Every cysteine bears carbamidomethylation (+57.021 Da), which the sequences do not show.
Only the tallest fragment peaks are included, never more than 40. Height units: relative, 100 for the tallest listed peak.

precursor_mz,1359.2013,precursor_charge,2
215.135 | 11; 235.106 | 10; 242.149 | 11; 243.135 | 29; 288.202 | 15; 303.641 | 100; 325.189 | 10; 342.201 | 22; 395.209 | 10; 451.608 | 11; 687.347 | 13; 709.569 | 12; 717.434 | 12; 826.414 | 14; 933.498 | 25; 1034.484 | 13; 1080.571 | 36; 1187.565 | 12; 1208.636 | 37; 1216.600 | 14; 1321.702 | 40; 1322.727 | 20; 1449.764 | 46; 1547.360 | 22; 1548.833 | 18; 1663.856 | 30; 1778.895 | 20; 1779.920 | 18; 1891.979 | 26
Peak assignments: 288.202 y2 +IR | 717.434 y6 | 933.498 y8 +SE | 1080.571 y9 +F | 1208.636 y10 +Q | 1321.702 y11 +L | 1449.764 y12 +Q | 1548.833 y13 +V | 1663.856 y14 +D | 1778.895 y15 +D | 1891.979 y16 +L | 243.135 b2 +IE | 342.201 b3 +V | 215.135 a2 | 235.106 int(FS) | 242.149 int(LQ)
Interpretation: IEVLQNELDDVQLQFSEQSTLIR
Confidence in the match: confident, 99%
Calculated monoisotopic mass: 2716.3919 Da; Bond coverage: 13 of 22; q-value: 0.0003; From protein: Golgin subfamily B member 1 (GOLGB1, Q14789); Location: 812-834

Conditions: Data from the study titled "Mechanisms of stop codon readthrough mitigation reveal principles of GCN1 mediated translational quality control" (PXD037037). Species listed for the study: Caenorhabditis elegans and Homo sapiens. Digestion of the proteins employed trypsin. Instrument: Q Exactive HF; fragmentation: HCD.